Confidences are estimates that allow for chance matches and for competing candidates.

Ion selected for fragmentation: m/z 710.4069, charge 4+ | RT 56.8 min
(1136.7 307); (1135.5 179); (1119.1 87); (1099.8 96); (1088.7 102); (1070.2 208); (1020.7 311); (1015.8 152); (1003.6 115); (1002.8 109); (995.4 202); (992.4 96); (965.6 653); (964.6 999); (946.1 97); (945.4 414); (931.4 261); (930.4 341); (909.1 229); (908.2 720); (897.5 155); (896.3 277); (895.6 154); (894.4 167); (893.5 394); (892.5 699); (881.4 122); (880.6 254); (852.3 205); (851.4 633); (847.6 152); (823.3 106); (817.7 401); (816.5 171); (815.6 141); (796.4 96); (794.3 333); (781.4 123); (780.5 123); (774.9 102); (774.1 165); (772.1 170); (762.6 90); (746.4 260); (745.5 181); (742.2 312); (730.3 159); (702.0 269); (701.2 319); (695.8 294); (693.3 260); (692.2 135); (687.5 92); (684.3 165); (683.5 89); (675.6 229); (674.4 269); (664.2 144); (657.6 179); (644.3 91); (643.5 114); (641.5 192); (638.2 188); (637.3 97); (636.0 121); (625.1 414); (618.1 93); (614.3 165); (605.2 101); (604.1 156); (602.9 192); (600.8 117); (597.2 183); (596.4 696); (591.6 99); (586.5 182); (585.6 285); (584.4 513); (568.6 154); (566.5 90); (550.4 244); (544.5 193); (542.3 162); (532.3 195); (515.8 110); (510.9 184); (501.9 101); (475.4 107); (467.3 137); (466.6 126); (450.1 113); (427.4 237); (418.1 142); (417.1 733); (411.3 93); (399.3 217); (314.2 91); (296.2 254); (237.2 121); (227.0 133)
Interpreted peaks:
m/z 475.4: b9++
m/z 584.4: y5
m/z 602.9: b12++ or y11++
m/z 614.3: b6
m/z 683.5: y6
m/z 742.2: y22+++
m/z 774.1: y15++
m/z 796.4: y7
m/z 817.7: y16++ or b17++
m/z 945.4: y19++
Top hit: QAVEADVHVVGVSSLAAGHLTLVPALRK at M+1 - highly likely
PTMs: none; Chemical formula: C126H213N37O37; Theoretical neutral mass: 2836.5923 Da; Bond coverage: 6 of 27; Source protein: methylmalonyl-CoA mutase (H641_07687, U1GFN7); Order taken from the database: Q1-D6, V7-V9, V10-S13, S14-T21, P24-K28

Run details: The sample originates from Cutibacterium granulosum DSM 20700. Digestion was done with trypsin. The mass spectrometer used was Orbitrap Fusion Lumos, with CID as the fragmentation method. MS2 resolution: low (0.5 m/z tolerance).